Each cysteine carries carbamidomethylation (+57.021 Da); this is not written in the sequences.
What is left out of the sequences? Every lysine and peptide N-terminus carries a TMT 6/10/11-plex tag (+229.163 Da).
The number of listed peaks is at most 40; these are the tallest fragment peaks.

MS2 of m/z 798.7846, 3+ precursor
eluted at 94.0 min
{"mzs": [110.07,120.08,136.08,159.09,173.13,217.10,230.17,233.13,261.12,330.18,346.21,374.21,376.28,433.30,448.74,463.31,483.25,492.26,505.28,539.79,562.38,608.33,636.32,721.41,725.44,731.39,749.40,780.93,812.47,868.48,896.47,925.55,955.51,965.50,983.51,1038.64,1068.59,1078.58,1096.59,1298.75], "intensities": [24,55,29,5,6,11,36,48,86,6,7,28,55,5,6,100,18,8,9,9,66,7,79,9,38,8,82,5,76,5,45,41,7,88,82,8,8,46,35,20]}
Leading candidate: TSSMIFSIPYIISYVSK - 0.99
PTMs: only the fixed ones; Elemental formula: C107[13C]8H182N20[15N]2O30S; Monoisotopic mass: 2393.3322 Da; Share of listed intensity explained: 92%; Bonds covered: 13 of 16; Source protein: Oxaloacetate tautomerase FAHD1, mitochondrial (Fahd1, Q8R0F8); Position in protein: 159-175; Measured neutral mass: 2393.332 Da; Residues whose order the peaks leave open: T1-S3, P9-Y10
Matched peaks:
- y1, 376.28
- y2, 463.31
- y3, 562.38
- y4, 725.44
- y5, 812.47
- y6, 925.55
- y7, 1038.64
- y9, 1298.75
- b3, 505.28
- b4, 636.32
- b5, 749.40
- b6, 896.47
- b7, 983.51
- b8, 1096.59
- b5-H2O, 731.39
- b7-H2O, 965.50
- b8-H2O, 1078.58
- a4, 608.33
- a5, 721.41
- a6, 868.48
- a7, 955.51
- a8, 1068.59
- int. PY-CO, 233.13
- int. PY, 261.12
- int. IPY, 374.21
- immonium F, 120.08
- immonium Y, 136.08
- whole tag, 230.17

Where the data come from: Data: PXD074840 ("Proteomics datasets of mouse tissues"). Sample source (organism): Mus musculus. Experimental condition: strain: C57BL/6N; sex: male and female mixed in TMT set. The protease used was trypsin. Instrument: Orbitrap Exploris 240 (fragmentation by HCD).